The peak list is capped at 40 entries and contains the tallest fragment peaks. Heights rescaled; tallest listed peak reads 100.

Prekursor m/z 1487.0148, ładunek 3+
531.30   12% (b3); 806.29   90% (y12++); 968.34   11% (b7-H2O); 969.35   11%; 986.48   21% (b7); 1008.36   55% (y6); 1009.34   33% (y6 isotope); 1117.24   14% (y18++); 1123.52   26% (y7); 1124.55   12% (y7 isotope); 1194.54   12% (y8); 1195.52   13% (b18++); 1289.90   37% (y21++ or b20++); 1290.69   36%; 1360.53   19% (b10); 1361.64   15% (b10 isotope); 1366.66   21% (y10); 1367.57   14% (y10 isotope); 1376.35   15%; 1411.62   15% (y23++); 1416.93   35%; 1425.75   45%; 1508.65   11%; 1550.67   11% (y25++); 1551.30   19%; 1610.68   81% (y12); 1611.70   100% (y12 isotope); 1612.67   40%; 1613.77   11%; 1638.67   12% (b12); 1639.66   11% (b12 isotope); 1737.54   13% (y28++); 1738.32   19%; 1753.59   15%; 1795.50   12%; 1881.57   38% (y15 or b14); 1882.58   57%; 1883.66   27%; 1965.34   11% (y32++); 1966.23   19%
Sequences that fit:
#1 [TMT6plex]-EATPENDPNYFMNEPTFYTSDGVPFTAADPDYQEK[TMT6plex] - highly likely
PTMs: a TMT 6/10/11-plex tag on the N-terminus and a TMT 6/10/11-plex tag on K35 | Chemical formula: C194[13C]8H286N42[15N]2O68S | Error: +0.5 ppm | Backbone bonds with an ion: 11 of 34 | Protein: Polyadenylate-binding protein-interacting protein 1 (Paip1, Q8VE62) | Stretches of unproven order: E1-T3, P4-D7, P8-Y10, F11-M12, N13-F17, T19-V23, P24-F25, T26-A27, P30-K35

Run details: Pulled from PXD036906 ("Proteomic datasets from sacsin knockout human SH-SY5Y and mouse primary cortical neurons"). The material is from Mus musculus. Digestion enzyme: trypsin. Which fragmentation method? CID. Expect fragment mass errors of up to 0.5 m/z.